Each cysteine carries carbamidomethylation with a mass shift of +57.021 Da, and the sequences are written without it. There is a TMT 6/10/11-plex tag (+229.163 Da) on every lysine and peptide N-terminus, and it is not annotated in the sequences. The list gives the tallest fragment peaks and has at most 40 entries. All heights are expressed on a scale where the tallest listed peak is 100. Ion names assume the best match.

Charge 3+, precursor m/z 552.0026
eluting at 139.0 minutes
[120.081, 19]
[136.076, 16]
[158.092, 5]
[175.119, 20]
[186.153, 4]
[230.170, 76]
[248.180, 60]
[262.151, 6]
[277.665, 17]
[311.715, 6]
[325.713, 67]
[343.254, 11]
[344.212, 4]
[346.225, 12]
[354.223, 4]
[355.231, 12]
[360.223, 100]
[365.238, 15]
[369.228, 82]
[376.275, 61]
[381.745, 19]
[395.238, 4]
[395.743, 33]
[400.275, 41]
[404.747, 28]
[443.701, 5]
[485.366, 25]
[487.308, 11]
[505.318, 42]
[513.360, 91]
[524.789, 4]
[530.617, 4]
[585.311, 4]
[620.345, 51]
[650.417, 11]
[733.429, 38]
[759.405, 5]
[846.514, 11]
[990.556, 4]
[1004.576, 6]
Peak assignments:
y1+ 376.275
y2+ 505.318
y3+ 620.345
y4+ 733.429
y5+ 846.514
y7+ 1004.576
b1+ 343.254
b2+ 400.275
b3+ 513.360
b4+ 650.417
b4++ 325.713
b5++ 369.228
b6++ 404.747
y2-H2O+ 487.308
b5-H2O++ 360.223
b6-H2O++ 395.743
a3+ 485.366
tag ion 230.170
Suggested sequence: LGIHSALLDEK
Match confidence: very high
Other possibilities: none
Elemental formula: C69[13C]8H130N16[15N]2O21
Precursor error: -0.4 ppm
Intensity explained: 76%
Source protein: Glutaredoxin-related protein 5, mitochondrial (GLRX5, Q86SX6)
Species: Homo sapiens
Order not shown by the fragments: none

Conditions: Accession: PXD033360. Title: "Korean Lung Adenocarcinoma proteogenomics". The analysed material came from Homo sapiens. The sample: material: lung tissue; clinical group: never-smoker lung adenocarcinoma without EGFR or ALK alteration; extract: tryptic peptides, high-pH reversed-phase fraction, global proteome; fraction: 12. The proteins underwent trypsin digestion. MS2 spectra: HCD, acquired on Q Exactive.